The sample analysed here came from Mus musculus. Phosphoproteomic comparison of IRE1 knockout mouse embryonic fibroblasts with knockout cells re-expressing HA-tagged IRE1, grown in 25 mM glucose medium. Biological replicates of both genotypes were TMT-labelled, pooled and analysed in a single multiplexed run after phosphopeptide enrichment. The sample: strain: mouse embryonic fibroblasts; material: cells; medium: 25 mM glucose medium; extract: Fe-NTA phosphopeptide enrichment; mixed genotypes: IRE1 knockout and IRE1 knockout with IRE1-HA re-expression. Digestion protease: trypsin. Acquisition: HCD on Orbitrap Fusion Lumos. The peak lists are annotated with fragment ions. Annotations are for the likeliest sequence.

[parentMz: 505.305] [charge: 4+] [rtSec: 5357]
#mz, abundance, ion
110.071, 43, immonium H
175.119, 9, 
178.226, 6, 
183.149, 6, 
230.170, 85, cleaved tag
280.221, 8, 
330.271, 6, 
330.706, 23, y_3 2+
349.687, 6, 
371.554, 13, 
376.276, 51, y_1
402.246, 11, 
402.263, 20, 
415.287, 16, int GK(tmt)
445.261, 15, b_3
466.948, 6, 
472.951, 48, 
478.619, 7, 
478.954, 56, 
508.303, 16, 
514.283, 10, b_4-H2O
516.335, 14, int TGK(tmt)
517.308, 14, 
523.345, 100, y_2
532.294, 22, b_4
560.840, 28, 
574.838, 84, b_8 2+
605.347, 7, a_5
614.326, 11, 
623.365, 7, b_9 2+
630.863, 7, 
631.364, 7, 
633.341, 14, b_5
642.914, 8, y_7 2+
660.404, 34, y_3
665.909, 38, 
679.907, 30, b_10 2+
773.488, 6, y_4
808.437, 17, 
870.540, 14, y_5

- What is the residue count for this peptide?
  Length: 13 residues.

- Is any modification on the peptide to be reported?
  Yes, the peptide carries a TMT 6/10/11-plex tag on the N-terminus, a TMT 6/10/11-plex tag on K8 and a TMT 6/10/11-plex tag on K13.

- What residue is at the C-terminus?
  Lysine, K.

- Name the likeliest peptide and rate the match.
  (tmt)-GTGSTTGK(tmt)PLHFK(tmt) - very high

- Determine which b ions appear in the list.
  b3, b4, b5, b8, b9 and b10.

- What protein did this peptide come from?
  Peptidyl-prolyl cis-trans isomerase D (Ppid, Q9CR16), residues 57 to 69.

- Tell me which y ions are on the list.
  y1, y2, y3, y4, y5 and y7.